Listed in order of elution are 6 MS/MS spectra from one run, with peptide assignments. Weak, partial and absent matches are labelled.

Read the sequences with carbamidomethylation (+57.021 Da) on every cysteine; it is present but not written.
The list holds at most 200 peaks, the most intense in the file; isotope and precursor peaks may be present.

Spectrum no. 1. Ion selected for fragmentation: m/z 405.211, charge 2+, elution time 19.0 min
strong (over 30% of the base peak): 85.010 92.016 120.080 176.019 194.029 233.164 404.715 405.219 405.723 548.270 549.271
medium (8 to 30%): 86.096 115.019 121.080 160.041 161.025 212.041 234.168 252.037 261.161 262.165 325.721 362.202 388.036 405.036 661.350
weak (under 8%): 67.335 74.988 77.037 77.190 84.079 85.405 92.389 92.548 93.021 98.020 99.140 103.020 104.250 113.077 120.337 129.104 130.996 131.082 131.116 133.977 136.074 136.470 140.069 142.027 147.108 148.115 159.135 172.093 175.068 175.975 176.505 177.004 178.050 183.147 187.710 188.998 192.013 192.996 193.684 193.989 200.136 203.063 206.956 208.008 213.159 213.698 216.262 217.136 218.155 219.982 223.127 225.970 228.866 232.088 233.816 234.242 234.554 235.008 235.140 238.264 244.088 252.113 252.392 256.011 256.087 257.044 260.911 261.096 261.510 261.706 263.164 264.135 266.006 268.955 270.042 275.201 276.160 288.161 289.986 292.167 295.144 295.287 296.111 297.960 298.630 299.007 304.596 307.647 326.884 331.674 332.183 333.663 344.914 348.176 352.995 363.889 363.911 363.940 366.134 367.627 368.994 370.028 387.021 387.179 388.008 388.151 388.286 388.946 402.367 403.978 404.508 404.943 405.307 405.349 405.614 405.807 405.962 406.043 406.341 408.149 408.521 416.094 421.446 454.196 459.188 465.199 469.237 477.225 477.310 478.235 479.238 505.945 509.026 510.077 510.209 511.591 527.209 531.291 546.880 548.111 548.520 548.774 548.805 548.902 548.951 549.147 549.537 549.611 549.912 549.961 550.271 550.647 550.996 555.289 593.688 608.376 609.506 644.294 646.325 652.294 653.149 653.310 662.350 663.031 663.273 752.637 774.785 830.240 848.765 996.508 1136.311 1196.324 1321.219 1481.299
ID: FLADGSAK via the M+1 peak
Match confidence: 0.90
Explained peaks: 548.270 (y6); 120.080 (Imm-F); 233.164 (a2); 404.715 (prec++); 405.219 (prec++ 13C); 86.096 (Imm-L/I); 261.161 (b2); 234.168 (a2 13C); 661.350 (y7); 362.202 (y4); 262.165 (b2 13C); 662.350 (y7 13C); 477.225 (y5); 644.294 (b7-H2O)

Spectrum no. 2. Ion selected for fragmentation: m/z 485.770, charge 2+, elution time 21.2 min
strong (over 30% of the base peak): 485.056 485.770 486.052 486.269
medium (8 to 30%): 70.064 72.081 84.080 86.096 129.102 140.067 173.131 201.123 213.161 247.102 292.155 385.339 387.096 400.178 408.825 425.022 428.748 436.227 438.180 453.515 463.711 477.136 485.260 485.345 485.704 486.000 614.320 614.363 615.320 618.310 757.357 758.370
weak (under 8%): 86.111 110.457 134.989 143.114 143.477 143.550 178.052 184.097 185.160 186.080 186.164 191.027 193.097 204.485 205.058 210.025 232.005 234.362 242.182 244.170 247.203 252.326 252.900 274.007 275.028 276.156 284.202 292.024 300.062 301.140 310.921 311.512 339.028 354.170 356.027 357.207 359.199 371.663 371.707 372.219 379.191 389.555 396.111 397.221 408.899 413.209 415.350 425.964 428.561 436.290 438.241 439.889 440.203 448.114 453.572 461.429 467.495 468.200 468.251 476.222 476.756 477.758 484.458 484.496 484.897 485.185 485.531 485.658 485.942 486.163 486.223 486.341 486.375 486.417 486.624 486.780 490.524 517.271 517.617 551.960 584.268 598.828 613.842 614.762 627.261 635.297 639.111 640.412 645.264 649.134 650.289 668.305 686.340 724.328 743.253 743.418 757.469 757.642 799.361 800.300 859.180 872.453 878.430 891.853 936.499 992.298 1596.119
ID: no reliable match

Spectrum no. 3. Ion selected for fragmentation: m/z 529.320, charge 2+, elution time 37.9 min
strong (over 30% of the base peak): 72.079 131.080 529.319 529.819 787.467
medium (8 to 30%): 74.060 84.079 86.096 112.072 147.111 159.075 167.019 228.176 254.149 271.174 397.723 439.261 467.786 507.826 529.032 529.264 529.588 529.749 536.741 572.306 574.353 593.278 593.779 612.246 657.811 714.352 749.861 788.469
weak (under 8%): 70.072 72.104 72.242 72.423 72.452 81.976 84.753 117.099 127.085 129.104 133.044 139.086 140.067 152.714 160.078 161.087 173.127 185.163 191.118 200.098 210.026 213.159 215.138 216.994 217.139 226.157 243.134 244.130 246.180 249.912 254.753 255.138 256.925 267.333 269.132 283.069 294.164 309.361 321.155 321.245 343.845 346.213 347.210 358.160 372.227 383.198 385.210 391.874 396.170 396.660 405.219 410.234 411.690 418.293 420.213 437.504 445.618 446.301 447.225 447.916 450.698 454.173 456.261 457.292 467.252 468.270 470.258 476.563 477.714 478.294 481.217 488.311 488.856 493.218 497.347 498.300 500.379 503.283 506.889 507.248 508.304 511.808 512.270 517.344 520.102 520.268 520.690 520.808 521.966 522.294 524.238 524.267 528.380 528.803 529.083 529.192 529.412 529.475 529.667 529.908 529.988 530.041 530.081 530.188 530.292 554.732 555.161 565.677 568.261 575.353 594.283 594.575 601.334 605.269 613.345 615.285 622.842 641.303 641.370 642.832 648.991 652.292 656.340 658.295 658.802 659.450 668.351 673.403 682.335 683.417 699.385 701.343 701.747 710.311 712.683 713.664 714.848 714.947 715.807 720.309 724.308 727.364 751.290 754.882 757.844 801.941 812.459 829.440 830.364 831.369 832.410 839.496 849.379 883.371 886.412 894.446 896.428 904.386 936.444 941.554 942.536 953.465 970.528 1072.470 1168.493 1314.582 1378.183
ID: VK(+43.01)NVGASLVK
Match confidence: 0.85
Explained peaks: 529.319 (prec++); 72.079 (Imm-V); 787.467 (y8); 254.149 (b2-NH3); 147.111 (y1); 574.353 (y6); 84.079 (Imm-K-NH3); 271.174 (b2); 86.096 (Imm-L/I); 788.469 (y8 13C); 397.723 (b8-H2O++); 520.808 (prec-NH3++); 467.252 (b4-NH3); 446.301 (y4); 517.344 (y5); 385.210 (b3); 682.335 (b7-NH3); 456.261 (b9++); 575.353 (y6 13C); 246.180 (y2); 699.385 (b7); 941.554 (y9-NH3); 812.459 (b8)

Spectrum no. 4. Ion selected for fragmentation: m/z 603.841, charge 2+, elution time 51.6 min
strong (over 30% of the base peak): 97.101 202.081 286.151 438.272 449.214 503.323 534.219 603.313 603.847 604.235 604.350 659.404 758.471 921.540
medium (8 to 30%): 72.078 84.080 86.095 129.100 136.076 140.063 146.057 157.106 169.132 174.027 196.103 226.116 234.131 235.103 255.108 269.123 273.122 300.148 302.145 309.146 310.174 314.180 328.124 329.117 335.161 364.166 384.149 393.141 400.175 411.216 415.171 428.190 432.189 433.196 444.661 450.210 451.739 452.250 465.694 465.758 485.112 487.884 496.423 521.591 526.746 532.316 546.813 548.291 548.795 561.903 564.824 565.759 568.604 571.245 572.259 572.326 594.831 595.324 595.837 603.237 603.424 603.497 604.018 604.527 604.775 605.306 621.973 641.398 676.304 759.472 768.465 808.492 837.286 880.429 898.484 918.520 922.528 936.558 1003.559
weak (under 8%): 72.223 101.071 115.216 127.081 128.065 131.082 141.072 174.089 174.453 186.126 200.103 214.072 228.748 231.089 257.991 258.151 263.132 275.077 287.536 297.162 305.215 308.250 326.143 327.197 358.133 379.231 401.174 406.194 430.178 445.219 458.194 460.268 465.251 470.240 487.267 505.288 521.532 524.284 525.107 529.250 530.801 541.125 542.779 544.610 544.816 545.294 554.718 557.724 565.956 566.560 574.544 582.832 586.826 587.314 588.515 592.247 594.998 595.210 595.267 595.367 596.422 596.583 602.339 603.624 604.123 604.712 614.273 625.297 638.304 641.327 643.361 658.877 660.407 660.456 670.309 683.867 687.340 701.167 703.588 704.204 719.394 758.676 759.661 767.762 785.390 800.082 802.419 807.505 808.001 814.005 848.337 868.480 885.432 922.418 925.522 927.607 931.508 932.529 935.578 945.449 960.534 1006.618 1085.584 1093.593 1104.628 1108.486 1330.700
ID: NK(+43.01)YVGVSLVGK
Match confidence: 0.90
Explained peaks: 603.847 (prec++); 758.471 (y8); 286.151 (b2); 659.404 (y7); 921.540 (y9); 503.323 (y5); 449.214 (b3); 86.095 (Imm-L/I); 84.080 (Imm-K-NH3); 269.123 (b2-NH3); 548.291 (b4); 1003.559 (b9); 136.076 (Imm-Y); 432.189 (b3-NH3); 594.831 (prec-H2O++); 595.324 (prec-NH3++); 546.813 (y10++); 759.472 (y8 13C); 72.078 (Imm-V); 641.398 (y7-H2O); 687.340 (b6-NH3); 530.801 (b10++); 258.151 (a2); 660.407 (y7 13C)

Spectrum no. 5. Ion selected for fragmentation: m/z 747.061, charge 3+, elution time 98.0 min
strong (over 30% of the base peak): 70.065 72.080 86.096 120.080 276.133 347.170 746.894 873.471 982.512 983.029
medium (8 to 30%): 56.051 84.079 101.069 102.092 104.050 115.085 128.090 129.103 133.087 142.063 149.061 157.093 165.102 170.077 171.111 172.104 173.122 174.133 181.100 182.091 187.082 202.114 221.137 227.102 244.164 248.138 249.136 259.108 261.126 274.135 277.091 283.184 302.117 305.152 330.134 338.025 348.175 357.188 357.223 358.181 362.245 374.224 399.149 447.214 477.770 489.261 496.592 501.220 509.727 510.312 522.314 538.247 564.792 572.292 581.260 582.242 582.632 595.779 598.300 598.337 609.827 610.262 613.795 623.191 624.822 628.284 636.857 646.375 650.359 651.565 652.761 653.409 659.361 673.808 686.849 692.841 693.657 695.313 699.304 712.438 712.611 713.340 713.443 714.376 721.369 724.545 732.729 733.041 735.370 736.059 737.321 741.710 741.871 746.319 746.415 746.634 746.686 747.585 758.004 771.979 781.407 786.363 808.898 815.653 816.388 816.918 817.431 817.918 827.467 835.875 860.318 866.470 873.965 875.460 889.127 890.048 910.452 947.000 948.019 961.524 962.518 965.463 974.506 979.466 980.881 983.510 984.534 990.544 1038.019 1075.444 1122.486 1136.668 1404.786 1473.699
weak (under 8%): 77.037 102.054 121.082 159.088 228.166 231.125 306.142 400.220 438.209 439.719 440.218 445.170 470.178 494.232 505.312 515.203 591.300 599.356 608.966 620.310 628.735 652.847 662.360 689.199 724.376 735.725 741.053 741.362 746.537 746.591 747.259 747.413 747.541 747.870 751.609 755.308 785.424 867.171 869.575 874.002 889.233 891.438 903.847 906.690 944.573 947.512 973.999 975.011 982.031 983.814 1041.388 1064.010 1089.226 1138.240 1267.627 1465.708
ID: FQAFLADVWK(+43.01)YDIAAGRPK
Match confidence: 0.30
Explained peaks: 86.096 (Imm-L/I); 276.133 (b2); 70.065 (Imm-P); 120.080 (Imm-F); 72.080 (Imm-V); 982.512 (y17++); 347.170 (b3); 873.471 (y15++); 816.918 (y14++); 947.000 (y16++); 827.467 (y8); 781.407 (y13++); 873.965 (y15++ 13C); 84.079 (Imm-K-NH3); 1038.019 (b18-H2O++); 990.544 (y9); 259.108 (b2-NH3); 248.138 (a2); 348.175 (b3 13C); 244.164 (y2); 712.438 (y7); 129.103 (y1-H2O); 159.088 (Imm-W); 599.356 (y6); 741.053 (prec-H2O+++); 121.082 (Imm-F 13C); 494.232 (b4); 973.999 (y17-NH3++)

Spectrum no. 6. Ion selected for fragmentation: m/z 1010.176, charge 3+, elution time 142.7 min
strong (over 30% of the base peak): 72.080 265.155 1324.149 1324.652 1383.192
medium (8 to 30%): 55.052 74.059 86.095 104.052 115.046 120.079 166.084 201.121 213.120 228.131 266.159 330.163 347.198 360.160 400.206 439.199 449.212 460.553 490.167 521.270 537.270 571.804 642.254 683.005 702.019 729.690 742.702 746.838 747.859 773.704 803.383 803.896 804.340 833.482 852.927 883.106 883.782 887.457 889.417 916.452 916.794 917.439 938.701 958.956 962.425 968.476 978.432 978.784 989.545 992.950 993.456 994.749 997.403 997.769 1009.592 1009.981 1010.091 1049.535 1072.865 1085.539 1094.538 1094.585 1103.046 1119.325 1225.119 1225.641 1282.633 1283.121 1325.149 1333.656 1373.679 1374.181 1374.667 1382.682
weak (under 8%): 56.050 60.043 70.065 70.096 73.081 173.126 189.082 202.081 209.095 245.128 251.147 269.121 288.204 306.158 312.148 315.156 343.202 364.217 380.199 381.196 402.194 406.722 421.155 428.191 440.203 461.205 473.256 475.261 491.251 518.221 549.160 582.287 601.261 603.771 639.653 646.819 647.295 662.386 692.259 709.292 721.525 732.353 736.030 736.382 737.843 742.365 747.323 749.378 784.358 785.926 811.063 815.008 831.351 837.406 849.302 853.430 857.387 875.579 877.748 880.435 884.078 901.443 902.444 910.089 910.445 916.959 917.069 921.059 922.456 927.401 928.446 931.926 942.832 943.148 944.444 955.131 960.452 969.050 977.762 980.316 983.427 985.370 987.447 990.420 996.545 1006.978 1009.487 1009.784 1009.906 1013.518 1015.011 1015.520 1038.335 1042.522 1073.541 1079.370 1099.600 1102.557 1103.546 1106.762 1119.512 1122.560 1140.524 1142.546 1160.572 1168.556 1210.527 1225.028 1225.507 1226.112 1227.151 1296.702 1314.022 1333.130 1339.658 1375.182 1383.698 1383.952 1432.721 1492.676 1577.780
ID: HLEE(+14.02)HVSNLMSSNIVQTLGTMLDTVVF
Match confidence: 0.20
Close rivals: HLE(+14.02)EHVSNLMSSNIVQTLGTMLDTVVF (prob. 0.20)
The peaks do not settle the modification site.
Explained peaks (top candidate): 72.080 (Imm-V); 265.155 (y2); 1324.652 (b24-H2O++ 13C); 1324.149 (b24-H2O++); 86.095 (Imm-L/I); 803.383 (b14++); 1374.181 (b25-H2O++ 13C); 1373.679 (b25-H2O++); 120.079 (Imm-F); 166.084 (y1); 537.270 (b9++); 330.163 (int LDT); 746.838 (b13++); 1094.538 (b20-NH3++); 104.052 (Imm-M); 1225.119 (b22++); 883.782 (y24+++); 74.059 (Imm-T); 266.159 (y2 13C); 1103.046 (b20++); 1282.633 (b23++); 360.160 (int MLD); 1325.149 (b24-H2O++ 13C2); 1382.682 (b25++); 852.927 (b15++); 958.956 (b17-NH3++); 1492.676 (b13); 960.452 (b8); 60.043 (Imm-S); 1015.011 (b18-H2O++); 1168.556 (b21++); 380.199 (b3); 853.430 (b15++ 13C); 402.194 (int SSNI); 1015.520 (b18-H2O++ 13C); 251.147 (b2); 1333.130 (b24++); 1103.546 (b20++ 13C); 461.205 (int TMLD); 1073.541 (b9); 737.843 (b13-H2O++); 364.217 (y3)

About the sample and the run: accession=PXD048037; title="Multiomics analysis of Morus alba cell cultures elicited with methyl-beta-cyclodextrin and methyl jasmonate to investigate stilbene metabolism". This one is from Morus alba. Conditions of this sample: material: suspension culture cells; extract: total protein, phenol extraction, tryptic digest. Protein cleavage by trypsin. The mass spectrometer used was 6550 iFunnel Q-TOF LC/MS, with CID as the fragmentation method.